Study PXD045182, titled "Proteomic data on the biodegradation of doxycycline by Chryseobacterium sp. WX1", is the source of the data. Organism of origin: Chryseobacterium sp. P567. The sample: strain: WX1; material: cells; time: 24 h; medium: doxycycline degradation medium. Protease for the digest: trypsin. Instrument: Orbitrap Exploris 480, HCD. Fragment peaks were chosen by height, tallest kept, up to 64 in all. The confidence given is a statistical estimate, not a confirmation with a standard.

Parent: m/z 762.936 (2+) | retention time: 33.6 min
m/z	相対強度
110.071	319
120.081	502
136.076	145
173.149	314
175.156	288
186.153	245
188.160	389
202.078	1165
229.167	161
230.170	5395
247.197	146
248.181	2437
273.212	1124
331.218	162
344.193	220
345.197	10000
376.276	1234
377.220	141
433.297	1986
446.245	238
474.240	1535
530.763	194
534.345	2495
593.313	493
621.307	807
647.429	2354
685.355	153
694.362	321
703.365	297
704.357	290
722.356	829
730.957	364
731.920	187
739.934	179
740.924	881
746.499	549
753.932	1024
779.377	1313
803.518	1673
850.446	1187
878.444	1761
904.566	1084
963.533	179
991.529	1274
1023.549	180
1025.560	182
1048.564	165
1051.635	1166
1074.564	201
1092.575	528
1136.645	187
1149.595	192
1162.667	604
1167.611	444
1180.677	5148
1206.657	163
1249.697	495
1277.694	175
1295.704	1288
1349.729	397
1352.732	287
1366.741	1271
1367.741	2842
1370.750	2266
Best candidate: (tmt)-N(deam)EFTGVLTGK(tmt)
Confidence: 0.99
Modified residues: a TMT 6/10/11-plex tag on the N-terminus, deamidation on N1 and a TMT 6/10/11-plex tag on K10
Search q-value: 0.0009
Explained peaks: immonium F (120.081); tag ion (230.170); b1 (345.197); y1 (376.276); y2 (433.297); a2 (446.245); b2 (474.240); y3 (534.345); a3 (593.313); b3 (621.307); y4 (647.429); a4 (694.362); b4 (722.356); y5 (746.499); prec-H2O++ (753.932); b5 (779.377); y6 (803.518); a6 (850.446); b6 (878.444); y7 (904.566); a7 (963.533); b7 (991.529); y8 (1051.635); b8-H2O (1074.564); b8 (1092.575); b9 (1149.595); y9-H2O (1162.667); y9 (1180.677)